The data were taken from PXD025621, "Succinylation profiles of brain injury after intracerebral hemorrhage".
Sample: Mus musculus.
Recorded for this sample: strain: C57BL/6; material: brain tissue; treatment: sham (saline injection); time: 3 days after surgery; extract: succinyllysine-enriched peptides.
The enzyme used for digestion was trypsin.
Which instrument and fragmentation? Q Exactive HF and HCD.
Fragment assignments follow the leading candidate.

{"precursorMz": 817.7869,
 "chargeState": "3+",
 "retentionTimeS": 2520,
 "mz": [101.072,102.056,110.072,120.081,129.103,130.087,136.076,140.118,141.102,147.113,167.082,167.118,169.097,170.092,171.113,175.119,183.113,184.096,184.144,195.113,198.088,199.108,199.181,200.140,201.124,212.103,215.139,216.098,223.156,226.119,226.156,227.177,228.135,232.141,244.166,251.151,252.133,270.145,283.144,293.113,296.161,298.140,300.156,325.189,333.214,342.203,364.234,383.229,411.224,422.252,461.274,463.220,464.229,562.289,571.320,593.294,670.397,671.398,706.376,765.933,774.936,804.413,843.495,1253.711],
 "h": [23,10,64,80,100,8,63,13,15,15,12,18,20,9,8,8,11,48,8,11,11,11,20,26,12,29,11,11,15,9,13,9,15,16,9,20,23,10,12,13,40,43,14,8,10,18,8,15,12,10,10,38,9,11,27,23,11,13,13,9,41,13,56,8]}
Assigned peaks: 147.11 -> y1+ | 333.21 -> y3+ | 461.27 -> y4+ | 843.50 -> y8+ | 422.25 -> y8++ | 1253.71 -> y12+ | 774.94 -> y15++ | 463.22 -> b3+ | 562.29 -> b4+ | 804.41 -> b6+ | 129.10 -> y1-H2O+ | 130.09 -> y1-NH3+ | 765.93 -> y15-H2O++ | 252.13 -> internal-TPA-H2O | 270.15 -> internal-TPA | 296.16 -> internal-PPT | 298.14 -> internal-PAE | 342.20 -> internal-VEL | 383.23 -> internal-IPTA | 411.22 -> internal-PAEI | 593.29 -> internal-PPTPAE | 101.07 -> imm(Q) | 102.06 -> imm(E) | 136.08 -> imm(Y)
Peptide call: YAK(+100.02)VELVPPTPAEIPTAIQSVK
Est. probability: 0.40
Precursor neutral mass: 2450.339 Da